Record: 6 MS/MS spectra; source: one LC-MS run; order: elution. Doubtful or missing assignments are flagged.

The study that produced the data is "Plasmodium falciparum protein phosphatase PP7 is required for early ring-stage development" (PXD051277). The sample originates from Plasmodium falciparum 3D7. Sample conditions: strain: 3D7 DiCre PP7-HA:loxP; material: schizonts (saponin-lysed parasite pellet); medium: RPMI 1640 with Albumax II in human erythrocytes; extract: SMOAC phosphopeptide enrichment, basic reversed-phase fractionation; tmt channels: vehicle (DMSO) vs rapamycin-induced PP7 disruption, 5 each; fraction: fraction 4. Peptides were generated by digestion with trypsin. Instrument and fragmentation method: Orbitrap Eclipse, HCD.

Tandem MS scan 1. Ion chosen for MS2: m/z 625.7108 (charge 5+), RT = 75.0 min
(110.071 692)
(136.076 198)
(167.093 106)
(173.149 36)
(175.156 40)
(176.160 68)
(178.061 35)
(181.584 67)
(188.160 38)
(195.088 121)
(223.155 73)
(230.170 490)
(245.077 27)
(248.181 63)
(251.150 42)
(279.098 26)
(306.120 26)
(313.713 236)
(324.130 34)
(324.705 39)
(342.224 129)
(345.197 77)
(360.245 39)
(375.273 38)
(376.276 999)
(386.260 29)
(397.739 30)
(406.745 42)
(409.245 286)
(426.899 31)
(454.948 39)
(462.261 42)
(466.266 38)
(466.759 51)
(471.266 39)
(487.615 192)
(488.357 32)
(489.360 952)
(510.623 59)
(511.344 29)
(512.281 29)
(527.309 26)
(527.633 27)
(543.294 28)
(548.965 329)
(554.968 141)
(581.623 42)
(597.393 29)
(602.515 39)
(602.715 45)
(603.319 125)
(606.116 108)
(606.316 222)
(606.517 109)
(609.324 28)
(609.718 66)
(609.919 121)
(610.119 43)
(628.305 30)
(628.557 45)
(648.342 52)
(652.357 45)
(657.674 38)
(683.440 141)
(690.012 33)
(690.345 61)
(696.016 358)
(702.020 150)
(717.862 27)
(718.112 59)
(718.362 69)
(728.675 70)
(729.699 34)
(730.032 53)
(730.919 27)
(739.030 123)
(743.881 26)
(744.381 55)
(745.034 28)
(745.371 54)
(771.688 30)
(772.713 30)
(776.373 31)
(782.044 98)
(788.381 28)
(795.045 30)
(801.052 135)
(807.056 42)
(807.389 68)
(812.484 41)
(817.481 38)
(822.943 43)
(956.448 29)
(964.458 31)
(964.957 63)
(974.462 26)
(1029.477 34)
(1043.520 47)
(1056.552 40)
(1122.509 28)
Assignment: [+229.1629]-DK[+229.1629]DNGK[+229.1629]DS[+79.9663]DYYDEEGHIK[+229.1629]
Chance of being right: 98%
Identified fragments: 376.28 [y1] | 489.36 [y2] | 110.07 [Imm-H] | 230.17 [intact tag] | 409.25 [b3++] | 313.71 [y3++] | 606.32 [parent-H3PO4^5 isotope] | 136.08 [Imm-Y] | 487.62 [b7+++] | 683.44 [y4] | 342.22 [y4++] | 195.09 [int GH] | 606.52 [parent-H3PO4^5 2nd isotope] | 606.12 [parent-H3PO4^5] | 167.09 [int GH-CO] | 345.20 [b1] | 223.16 [int HI-CO] | 728.68 [b12+++] | 1043.52 [b12-H3PO4++] | 822.94 [b9-H3PO4++] | 406.75 [y5++] | 462.26 [y6-H2O++] | 581.62 [b9+++] | 251.15 [int HI] | 812.48 [y5] | 1056.55 [y7] | 471.27 [y6++] | 466.27 [b4++] | 817.48 [b3] | 324.13 [int EGH] | 397.74 [y5-H2O++] | 771.69 [b13+++] | 245.08 [int DE] | 730.92 [b7++] | 306.12 [int EGH-H2O] | 279.10 [int DY]

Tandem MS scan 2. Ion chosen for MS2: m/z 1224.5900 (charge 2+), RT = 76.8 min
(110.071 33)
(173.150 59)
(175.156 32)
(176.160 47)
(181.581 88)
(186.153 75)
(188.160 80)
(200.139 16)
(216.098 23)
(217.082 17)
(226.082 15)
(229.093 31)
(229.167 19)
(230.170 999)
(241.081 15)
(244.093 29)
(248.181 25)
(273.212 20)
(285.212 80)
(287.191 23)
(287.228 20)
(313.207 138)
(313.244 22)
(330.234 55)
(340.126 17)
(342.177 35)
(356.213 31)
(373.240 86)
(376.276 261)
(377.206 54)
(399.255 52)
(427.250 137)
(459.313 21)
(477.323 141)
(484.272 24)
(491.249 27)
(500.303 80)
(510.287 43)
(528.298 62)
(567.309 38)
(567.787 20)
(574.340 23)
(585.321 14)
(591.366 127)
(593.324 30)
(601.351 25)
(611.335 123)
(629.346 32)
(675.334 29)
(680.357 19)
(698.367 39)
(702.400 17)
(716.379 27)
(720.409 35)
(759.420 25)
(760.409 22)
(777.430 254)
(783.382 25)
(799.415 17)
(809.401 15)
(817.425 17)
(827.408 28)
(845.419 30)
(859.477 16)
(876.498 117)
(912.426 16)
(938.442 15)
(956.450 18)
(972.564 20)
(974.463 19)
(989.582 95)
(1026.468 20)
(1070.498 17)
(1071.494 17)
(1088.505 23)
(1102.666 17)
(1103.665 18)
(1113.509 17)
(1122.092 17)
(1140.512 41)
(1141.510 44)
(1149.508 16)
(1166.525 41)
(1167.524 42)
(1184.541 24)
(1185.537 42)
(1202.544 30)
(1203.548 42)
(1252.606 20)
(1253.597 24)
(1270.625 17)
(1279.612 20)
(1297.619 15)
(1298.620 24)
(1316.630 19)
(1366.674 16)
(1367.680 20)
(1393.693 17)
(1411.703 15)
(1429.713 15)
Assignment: [+229.1629]-M[+15.9949]NTT[+79.9663]SEENNILVGENTK[+229.1629]
Chance of being right: 40%
Lower-ranked matches: [+229.1629]-M[+15.9949]NTTS[+79.9663]EENNILVGENTK[+229.1629] (confidence 35%); [+229.1629]-M[+15.9949]NT[+79.9663]TSEENNILVGENTK[+229.1629] (confidence 25%)
The site of the modification is ambiguous.
Identified fragments for the first candidate: 230.17 [intact tag] | 376.28 [y1] | 777.43 [y5] | 477.32 [y2] | 427.25 [b2-CH4SO] | 591.37 [y3] | 876.50 [y6] | 989.58 [y7] | 528.30 [b3-CH4SO] | 377.21 [b1] | 720.41 [y4] | 342.18 [int NNI] | 675.33 [b4-H3PO4] | 491.25 [b2] | 759.42 [y5-H2O] | 574.34 [y3-NH3] | 760.41 [y5-NH3] | 459.31 [y2-H2O] | 972.56 [y7-NH3] | 1103.67 [y8 isotope] | 702.40 [y4-H2O] | 1102.67 [y8] | 859.48 [y6-NH3]

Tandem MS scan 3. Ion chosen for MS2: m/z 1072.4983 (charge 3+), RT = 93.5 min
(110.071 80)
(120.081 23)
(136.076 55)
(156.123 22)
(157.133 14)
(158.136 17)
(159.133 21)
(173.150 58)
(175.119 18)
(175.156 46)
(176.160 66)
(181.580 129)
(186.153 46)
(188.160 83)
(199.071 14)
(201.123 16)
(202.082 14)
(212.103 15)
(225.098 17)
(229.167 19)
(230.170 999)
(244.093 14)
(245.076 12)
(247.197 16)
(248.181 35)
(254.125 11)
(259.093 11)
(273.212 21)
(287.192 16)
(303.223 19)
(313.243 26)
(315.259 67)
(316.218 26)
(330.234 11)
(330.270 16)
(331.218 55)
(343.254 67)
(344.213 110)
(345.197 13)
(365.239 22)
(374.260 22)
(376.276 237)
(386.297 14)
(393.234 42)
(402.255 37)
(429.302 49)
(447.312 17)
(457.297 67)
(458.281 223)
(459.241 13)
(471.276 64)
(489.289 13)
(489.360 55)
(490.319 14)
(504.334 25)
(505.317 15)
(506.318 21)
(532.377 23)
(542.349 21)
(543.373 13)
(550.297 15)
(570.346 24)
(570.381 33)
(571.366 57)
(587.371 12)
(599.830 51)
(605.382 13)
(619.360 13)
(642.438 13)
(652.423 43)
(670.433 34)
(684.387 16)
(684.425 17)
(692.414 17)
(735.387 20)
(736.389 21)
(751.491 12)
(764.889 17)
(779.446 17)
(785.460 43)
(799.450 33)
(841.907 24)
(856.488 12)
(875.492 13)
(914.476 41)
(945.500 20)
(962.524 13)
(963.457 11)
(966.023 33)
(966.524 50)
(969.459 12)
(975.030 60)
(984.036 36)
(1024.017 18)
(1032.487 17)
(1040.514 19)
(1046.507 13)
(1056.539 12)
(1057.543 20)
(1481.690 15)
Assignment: [+229.1629]-IDLVDSSDEEFENRYNS[+79.9663]NSSTQK[+229.1629]
Chance of being right: 35%
Lower-ranked matches: [+229.1629]-IDLVDS[+79.9663]SDEEFENRYNSNSSTQK[+229.1629] (confidence 25%); [+229.1629]-IDLVDSS[+79.9663]DEEFENRYNSNSSTQK[+229.1629] (confidence 20%); [+229.1629]-IDLVDSSDEEFENRY[+79.9663]NSNSSTQK[+229.1629] (confidence 15%)
The site of the modification is ambiguous.
Identified fragments for the first candidate: 230.17 [intact tag] | 376.28 [y1] | 458.28 [b2] | 315.26 [a1] | 343.25 [b1] | 571.37 [b3] | 136.08 [Imm-Y] | 652.42 [b4-H2O] | 785.46 [b5] | 670.43 [b4] | 504.33 [y2] | 120.08 [Imm-F] | 692.41 [y4] | 779.45 [y5] | 642.44 [a4] | 543.37 [a3] | 605.38 [y3] | 587.37 [y3-H2O] | 1056.54 [b8-H2O]

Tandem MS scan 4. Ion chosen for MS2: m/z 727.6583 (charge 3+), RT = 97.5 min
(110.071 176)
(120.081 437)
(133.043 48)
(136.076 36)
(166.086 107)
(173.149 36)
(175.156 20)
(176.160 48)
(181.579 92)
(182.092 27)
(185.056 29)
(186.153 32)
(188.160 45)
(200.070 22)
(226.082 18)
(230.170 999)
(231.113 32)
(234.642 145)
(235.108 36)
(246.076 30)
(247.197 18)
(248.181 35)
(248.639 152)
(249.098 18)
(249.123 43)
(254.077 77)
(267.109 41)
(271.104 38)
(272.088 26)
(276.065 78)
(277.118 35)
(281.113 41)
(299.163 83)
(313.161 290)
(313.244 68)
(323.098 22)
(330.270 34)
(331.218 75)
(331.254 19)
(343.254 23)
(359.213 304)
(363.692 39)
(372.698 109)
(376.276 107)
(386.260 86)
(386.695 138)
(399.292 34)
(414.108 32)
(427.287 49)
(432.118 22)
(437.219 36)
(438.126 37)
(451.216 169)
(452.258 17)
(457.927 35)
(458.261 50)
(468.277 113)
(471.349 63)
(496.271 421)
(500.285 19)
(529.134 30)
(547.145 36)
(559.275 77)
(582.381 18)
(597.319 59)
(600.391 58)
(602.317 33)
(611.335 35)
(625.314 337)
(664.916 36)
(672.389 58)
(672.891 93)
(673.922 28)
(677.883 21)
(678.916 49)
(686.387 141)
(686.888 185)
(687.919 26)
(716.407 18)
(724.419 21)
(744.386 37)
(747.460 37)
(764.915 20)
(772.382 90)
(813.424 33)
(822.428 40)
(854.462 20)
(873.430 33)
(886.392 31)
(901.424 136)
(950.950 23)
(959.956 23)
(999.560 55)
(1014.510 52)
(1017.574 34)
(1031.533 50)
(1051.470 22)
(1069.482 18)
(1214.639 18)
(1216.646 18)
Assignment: [+229.1629]-EHEFELK[+229.1629]SS[+79.9663]DC[+57.0215]DF
Chance of being right: 70%
Lower-ranked matches: [+229.1629]-EHEFELK[+229.1629]S[+79.9663]SDC[+57.0215]DF (confidence 30%)
The site of the modification is ambiguous.
Identified fragments for the first candidate: 230.17 [intact tag] | 120.08 [Imm-F] | 496.27 [b2] | 625.31 [b3] | 359.21 [b1] | 313.16 [b3++] | 686.89 [b7++ isotope] | 110.07 [Imm-H] | 451.22 [b5++] | 248.64 [b2++] | 686.39 [b7++] | 386.70 [b4++] | 901.42 [b5] | 468.28 [a2] | 166.09 [y1] | 772.38 [b4] | 276.07 [int DC[+57.0215]] | 331.22 [a1] | 471.35 [int LK[+229.1629]] | 597.32 [a3] | 600.39 [int ELK[+229.1629]] | 1014.51 [b6] | 133.04 [Imm-C(cam)] | 249.12 [int EF-CO] | 281.11 [y2] | 267.11 [int HE] | 747.46 [int FELK[+229.1629]] | 744.39 [a4] | 277.12 [int EF] | 873.43 [a5] | 582.38 [int ELK[+229.1629]-H2O] | 249.10 [int HE-H2O] | 1069.48 [y7-H3PO4]

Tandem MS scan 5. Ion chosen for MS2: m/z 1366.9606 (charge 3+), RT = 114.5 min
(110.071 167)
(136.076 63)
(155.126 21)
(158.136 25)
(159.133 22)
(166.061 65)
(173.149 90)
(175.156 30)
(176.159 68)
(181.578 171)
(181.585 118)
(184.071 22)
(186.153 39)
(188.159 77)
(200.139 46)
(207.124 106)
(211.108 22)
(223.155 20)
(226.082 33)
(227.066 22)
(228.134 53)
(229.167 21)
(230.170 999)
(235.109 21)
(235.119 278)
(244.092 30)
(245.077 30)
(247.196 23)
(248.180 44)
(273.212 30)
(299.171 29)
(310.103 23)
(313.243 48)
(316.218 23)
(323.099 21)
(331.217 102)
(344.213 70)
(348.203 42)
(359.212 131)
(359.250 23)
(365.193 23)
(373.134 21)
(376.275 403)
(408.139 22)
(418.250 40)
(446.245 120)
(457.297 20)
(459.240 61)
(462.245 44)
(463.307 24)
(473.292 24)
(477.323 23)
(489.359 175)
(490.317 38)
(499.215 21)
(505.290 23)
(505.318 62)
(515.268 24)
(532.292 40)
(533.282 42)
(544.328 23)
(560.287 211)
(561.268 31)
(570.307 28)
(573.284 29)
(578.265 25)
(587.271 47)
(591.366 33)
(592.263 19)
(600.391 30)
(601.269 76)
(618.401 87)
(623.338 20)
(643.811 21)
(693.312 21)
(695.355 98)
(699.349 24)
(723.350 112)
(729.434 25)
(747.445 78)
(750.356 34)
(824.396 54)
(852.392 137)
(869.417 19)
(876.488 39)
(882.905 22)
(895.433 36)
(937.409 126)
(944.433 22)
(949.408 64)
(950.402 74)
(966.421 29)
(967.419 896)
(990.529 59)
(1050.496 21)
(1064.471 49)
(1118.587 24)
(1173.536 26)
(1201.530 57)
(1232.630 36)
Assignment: [+229.1629]-ESNYEDPHLNAC[+57.0215]LSDS[+79.9663]NIDGVNINQNEEELK[+229.1629]
Chance of being right: 50%
Lower-ranked matches: [+229.1629]-ESNYEDPHLNAC[+57.0215]LS[+79.9663]DSNIDGVNINQNEEELK[+229.1629] (confidence 45%)
The site of the modification is ambiguous.
Identified fragments for the first candidate: 230.17 [intact tag] | 967.42 [b6] | 376.28 [y1] | 235.12 [int PH] | 560.29 [b3] | 489.36 [y2] | 110.07 [Imm-H] | 852.39 [b5] | 359.21 [b1] | 446.25 [b2] | 723.35 [b4] | 207.12 [int PH-CO] | 331.22 [a1] | 695.36 [a4] | 618.40 [y3] | 747.45 [y4] | 601.27 [b8++] | 950.40 [b6-NH3] | 949.41 [b6-H2O] | 136.08 [Imm-Y] | 990.53 [y6] | 1201.53 [b8] | 824.40 [a5] | 228.13 [int LN] | 1064.47 [b7] | 200.14 [int LN-CO] | 462.25 [int PHLN] | 348.20 [int PHL] | 533.28 [int PHLNA] | 418.25 [a2] | 532.29 [a3] | 876.49 [y5] | 1232.63 [y8] | 750.36 [b11++] | 226.08 [int NE-H2O] | 600.39 [y3-H2O] | 245.08 [int ED] | 244.09 [int NE] | 299.17 [int LNA] | 1173.54 [a8] | 729.43 [y4-H2O] | 1118.59 [y7] | 359.25 [y1-NH3] | 365.19 [int HLN] | 227.07 [int ED-H2O] | 408.14 [int YED] | 693.31 [int PHLNAC[+57.0215]] | 373.13 [int NEE] | 592.26 [b8-H2O++]

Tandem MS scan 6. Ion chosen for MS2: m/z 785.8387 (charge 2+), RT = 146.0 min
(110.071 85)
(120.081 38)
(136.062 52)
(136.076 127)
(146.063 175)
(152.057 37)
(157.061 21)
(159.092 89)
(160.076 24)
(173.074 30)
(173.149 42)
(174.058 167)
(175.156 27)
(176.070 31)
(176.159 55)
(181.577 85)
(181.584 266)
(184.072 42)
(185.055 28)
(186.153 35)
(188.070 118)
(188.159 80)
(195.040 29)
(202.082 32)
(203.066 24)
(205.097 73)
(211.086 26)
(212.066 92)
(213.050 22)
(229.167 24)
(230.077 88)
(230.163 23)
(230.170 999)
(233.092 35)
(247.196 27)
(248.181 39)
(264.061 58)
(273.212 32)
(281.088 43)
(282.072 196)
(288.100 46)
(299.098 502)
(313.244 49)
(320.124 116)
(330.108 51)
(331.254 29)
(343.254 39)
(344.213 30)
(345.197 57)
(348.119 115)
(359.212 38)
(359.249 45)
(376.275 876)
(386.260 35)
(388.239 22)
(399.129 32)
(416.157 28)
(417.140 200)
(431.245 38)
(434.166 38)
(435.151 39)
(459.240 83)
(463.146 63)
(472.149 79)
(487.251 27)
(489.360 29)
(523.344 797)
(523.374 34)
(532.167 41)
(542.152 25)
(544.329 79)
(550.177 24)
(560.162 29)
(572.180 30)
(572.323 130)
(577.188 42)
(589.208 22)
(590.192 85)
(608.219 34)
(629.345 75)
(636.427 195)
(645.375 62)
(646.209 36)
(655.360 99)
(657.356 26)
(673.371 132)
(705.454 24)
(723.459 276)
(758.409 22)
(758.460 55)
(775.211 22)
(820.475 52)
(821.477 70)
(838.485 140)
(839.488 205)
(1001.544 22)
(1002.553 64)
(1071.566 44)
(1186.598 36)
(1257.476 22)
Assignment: [+42.0106]-MNDS[+79.9663]YDSLFK[+229.1629]
Chance of being right: 95%
Identified fragments: 230.17 [intact tag] | 376.28 [y1] | 523.34 [y2] | 723.46 [y4] | 636.43 [y3] | 146.06 [a1] | 174.06 [b1] | 838.49 [y5] | 136.08 [Imm-Y] | 472.15 [b4-H3PO4] | 820.48 [y5-H2O] | 288.10 [b2] | 359.25 [y1-NH3] | 120.08 [Imm-F] | 705.45 [y4-H2O] | 1001.54 [y6]